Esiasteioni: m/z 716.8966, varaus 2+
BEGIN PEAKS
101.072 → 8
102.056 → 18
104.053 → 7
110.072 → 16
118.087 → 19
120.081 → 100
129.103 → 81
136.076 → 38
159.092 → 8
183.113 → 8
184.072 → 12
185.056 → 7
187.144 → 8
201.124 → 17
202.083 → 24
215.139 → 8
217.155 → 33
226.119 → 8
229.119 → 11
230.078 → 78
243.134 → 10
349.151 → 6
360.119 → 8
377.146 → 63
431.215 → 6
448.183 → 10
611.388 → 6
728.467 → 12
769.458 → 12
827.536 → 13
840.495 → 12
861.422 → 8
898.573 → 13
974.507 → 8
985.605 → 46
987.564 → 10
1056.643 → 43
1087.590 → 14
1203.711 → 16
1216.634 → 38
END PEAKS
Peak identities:
118.087 y1
217.155 y2
728.467 y6
827.536 y7
898.573 y8
985.605 y9
1056.643 y10
1203.711 y11
230.078 b2
377.146 b3
448.183 b4
861.422 b8
431.215 b8²⁺
974.507 b9
1087.590 b10
1216.634 b11
360.119 b3-NH3
202.083 a2
349.151 a3
201.124 internal-EV-CO
215.139 internal-LE-CO
229.119 internal-EV
243.134 internal-LE
102.056 imm E
120.081 imm F
ID: NDFASAVRILEVV
Match confidence: 0.99
Modified residues: none
Formula: C64H105N17O20
Calculated monoisotopic mass: 1431.7722 Da
Share of listed intensity explained: 72%
Protein's organism: Mus musculus
Observed mass: 1431.779 Da
Residues whose order the peaks leave open: N1-D2

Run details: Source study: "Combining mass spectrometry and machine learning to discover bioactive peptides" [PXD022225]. This sample is of Mus musculus origin. Sample details: material: brain; strain: C57BL/KS; genotype: Lepr db/+; health: lean control; time: age 15 weeks. Enzyme field: none; sample not digested. Peptide fragmentation: HCD.